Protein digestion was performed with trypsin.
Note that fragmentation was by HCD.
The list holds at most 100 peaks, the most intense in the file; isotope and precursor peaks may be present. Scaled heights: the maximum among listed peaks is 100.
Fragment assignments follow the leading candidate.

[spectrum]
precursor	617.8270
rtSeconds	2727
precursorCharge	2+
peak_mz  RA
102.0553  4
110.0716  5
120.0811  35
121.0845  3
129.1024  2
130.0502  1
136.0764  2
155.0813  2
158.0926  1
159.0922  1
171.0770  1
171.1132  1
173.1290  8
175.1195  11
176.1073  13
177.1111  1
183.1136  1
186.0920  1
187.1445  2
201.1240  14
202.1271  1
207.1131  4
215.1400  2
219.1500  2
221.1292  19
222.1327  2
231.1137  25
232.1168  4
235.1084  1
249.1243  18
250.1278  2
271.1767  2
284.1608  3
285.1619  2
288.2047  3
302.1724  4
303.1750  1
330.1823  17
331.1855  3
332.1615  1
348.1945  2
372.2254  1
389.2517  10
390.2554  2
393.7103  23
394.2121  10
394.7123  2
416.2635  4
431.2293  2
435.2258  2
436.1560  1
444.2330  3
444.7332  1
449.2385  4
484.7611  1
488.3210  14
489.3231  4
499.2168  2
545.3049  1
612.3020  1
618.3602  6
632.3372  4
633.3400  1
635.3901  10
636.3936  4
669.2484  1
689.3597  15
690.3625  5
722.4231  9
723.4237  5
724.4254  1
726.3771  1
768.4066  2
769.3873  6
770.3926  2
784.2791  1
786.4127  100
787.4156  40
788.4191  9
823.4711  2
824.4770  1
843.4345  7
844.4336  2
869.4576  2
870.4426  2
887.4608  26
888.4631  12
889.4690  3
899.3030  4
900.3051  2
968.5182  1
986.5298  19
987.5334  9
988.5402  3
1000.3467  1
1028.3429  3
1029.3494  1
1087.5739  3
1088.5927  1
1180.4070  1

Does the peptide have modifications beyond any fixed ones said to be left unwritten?
No reportable modification.

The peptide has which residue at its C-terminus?
That is arginine (R).

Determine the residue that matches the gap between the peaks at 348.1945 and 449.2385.
Measured gap 101.0440 versus residue mass 101.0477: a match to threonine (T).

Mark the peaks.
| m/z | ion |
|---|---|
| 175.1195 | y1 +R |
| 288.2047 | y2 +I |
| 416.2635 | y3 +Q |
| 545.3049 | y4 +E |
| 632.3372 | y5 +S |
| 689.3597 | y6 +G |
| 786.4127 | y7 +P |
| 393.7103 | y7++ |
| 887.4608 | y8 +T |
| 444.2330 | y8++ |
| 986.5298 | y9 +V |
| 1087.5739 | y10 +T |
| 249.1243 | b2 +FT |
| 348.1945 | b3 +V |
| 449.2385 | b4 +T |
| 158.0926 | y1-NH3 |
| 271.1767 | y2-NH3 |
| 768.4066 | y7-H2O |
| 769.3873 | y7-NH3 |
| 869.4576 | y8-H2O |
| 870.4426 | y8-NH3 |
| 435.2258 | y8-H2O++ |
| 968.5182 | y9-H2O |
| 484.7611 | y9-H2O++ |
| 231.1137 | b2-H2O |
| 330.1823 | b3-H2O |
| 431.2293 | b4-H2O |
| 221.1292 | a2 |
| 155.0813 | int. PG |
| 173.1290 | int. TV-CO |
| 183.1136 | int. TV-H2O |
| 201.1240 | int. TV |
| 284.1608 | int. TVT-H2O |
| 302.1724 | int. TVT |
| 499.2168 | int. PGSEQ |
| 612.3020 | int. PGSEQI |
| 102.0553 | Imm-E |
| 120.0811 | Imm-F |
| 121.0845 | Imm-F isotope |
| 202.1271 | int. TV isotope |
| 222.1327 | a2 isotope |
| 232.1168 | b2-H2O isotope |
| 250.1278 | b2 isotope |
| 303.1750 | int. TVT isotope |
| 331.1855 | b3-H2O isotope |
| 394.2121 | y7++ isotope |
| 394.7123 | y7++ 2nd isotope |
| 444.7332 | y8++ isotope |
| 633.3400 | y5 isotope |
| 690.3625 | y6 isotope |
| 770.3926 | y7-NH3 isotope |
| 787.4156 | y7 isotope |
| 788.4191 | y7 2nd isotope |
| 888.4631 | y8 isotope |
| 889.4690 | y8 2nd isotope |
| 987.5334 | y9 isotope |
| 988.5402 | y9 2nd isotope |

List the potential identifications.
FTVTPGSEQIR (0.99)

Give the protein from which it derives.
Aconitate hydratase, mitochondrial (ACO1, P19414), residues 411 to 421.

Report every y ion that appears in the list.
y1, y2, y3, y4, y5, y6, y7, y8, y9 and y10.